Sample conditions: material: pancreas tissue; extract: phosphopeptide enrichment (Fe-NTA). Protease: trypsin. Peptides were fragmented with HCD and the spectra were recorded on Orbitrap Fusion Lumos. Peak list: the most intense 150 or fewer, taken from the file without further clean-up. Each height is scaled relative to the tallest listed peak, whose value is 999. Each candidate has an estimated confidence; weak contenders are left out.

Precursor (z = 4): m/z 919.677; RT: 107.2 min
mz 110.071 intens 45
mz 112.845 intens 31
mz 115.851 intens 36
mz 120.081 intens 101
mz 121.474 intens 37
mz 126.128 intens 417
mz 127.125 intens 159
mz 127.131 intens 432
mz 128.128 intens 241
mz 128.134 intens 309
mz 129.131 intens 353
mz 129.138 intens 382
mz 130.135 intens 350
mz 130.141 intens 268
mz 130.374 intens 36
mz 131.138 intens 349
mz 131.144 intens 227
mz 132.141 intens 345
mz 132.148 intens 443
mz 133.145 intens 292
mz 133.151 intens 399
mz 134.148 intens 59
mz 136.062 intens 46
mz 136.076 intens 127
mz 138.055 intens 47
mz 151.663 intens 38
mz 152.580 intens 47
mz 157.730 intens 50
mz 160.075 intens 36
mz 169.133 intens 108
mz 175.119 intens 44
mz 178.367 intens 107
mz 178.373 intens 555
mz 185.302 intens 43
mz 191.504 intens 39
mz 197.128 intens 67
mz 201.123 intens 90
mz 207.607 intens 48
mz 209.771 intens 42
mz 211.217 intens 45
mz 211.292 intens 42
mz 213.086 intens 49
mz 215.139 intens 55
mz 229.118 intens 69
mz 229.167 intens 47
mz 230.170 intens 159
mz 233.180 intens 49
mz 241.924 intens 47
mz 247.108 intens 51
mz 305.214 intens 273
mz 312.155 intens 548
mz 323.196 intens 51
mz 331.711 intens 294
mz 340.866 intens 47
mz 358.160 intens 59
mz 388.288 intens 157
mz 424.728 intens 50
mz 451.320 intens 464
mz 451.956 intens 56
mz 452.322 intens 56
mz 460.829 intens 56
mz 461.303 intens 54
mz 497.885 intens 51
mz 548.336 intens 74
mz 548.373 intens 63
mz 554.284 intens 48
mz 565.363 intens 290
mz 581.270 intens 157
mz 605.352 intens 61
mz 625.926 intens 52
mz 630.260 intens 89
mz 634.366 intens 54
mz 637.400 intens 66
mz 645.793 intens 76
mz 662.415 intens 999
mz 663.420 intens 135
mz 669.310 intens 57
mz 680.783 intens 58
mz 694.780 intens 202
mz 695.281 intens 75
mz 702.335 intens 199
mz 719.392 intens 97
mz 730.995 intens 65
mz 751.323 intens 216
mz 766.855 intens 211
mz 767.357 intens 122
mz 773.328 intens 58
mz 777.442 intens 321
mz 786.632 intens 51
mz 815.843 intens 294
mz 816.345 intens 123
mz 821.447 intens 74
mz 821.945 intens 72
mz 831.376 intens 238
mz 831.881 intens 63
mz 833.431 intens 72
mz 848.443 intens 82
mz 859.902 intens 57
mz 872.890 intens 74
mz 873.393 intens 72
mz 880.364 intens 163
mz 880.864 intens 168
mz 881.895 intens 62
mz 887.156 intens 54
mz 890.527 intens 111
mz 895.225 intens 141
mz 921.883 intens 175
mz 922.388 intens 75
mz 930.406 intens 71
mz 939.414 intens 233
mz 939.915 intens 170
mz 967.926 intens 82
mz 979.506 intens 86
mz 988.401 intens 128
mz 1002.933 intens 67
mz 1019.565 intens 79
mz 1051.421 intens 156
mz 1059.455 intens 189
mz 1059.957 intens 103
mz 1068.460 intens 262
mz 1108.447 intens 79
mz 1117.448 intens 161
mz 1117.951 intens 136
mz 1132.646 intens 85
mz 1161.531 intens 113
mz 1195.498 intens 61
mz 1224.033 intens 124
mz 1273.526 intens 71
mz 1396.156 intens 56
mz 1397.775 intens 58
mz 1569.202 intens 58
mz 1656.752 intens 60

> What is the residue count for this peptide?
26 residues.

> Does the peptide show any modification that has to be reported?
Affirmative: a TMTpro tag on the N-terminus, phosphorylation on S5 and a TMTpro tag on K26.

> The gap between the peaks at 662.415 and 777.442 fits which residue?
The interval measures 115.027 and matches aspartate (D), residue mass 115.027.

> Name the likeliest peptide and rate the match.
[TMTpro]-EREES[Phospho]EDELEETNGSNPVDIEIDPNK[TMTpro], firm

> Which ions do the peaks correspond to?
reporter ion = 126.128 | reporter ion = 127.125 | reporter ion = 127.131 | reporter ion = 128.128 | reporter ion = 128.134 | reporter ion = 129.131 | reporter ion = 129.138 | reporter ion = 130.135 | reporter ion = 130.141 | reporter ion = 131.138 | reporter ion = 131.144 | reporter ion = 132.141 | reporter ion = 132.148 | reporter ion = 133.145 | reporter ion = 133.151 | reporter ion = 134.148 | internal PV-28 = 169.133 | internal PV = 197.128 | internal DI-28 = 201.123 | internal DP = 213.086 | internal DI = 229.118 | whole tag = 305.214 | internal PVD = 312.155 | y3-17^2 = 323.196 | y3^2 = 331.711 | internal DEL = 358.160 | b4^2 = 424.728 | y1 = 451.320 | y1 isotope = 452.322 | y2-17 = 548.336 | internal PVDIE = 554.284 | y2 = 565.363 | b7-98^2 = 581.270 | b7^2 = 630.260 | b8-98^2 = 645.793 | y3 = 662.415 | y3 isotope = 663.420 | b8^2 = 694.780 | b8^2 isotope = 695.281 | b9-98^2 = 702.335 | b9^2 = 751.323 | b10-98^2 = 766.855 | b10-98^2 isotope = 767.357 | y4 = 777.442 | b10^2 = 815.843 | b10^2 isotope = 816.345 | b11-98^2 = 831.376 | b11-98^2 isotope = 831.881 | b4 = 848.443 | b11^2 = 880.364 | b11^2 isotope = 880.864 | b12-98^2 = 881.895 | y5 = 890.527 | b12-18^2 = 921.883 | b12-18^2 isotope = 922.388 | y6 = 1019.565 | b15-17^2 = 1051.421 | b16-17^2 = 1108.447 | y7 = 1132.646 | b7-98 = 1161.531